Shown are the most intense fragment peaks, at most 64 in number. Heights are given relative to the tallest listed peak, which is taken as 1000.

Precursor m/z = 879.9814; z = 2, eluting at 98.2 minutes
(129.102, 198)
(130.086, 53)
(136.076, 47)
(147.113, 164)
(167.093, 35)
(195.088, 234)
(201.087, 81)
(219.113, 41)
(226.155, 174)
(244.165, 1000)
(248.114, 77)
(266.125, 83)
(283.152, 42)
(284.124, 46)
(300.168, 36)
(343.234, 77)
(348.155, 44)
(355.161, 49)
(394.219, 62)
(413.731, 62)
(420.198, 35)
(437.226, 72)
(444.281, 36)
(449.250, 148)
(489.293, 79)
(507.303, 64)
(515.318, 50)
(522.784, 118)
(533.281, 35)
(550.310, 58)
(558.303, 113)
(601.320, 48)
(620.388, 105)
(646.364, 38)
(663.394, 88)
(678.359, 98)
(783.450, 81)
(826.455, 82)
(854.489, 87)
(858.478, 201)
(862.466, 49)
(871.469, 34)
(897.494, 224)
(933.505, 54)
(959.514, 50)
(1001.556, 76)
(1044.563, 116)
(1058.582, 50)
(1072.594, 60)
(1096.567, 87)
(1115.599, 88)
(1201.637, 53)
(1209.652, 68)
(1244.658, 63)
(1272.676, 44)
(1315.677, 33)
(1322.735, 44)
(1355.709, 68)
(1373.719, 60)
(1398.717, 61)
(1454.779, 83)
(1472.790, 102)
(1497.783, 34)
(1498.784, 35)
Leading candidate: unidentified
Measured neutral mass: 1757.948 Da

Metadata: The sample material stems from Homo sapiens. Experimental condition: strain: SH-SY5Y; material: cells; genotype: stably expressing Tau minigene; treatment: GAPDH mRNA probe pull-down (control); extract: RNA antisense purification after UV crosslinking. Proteins were subjected to digestion with trypsin. Fragmentation: HCD; instrument: Q Exactive HF.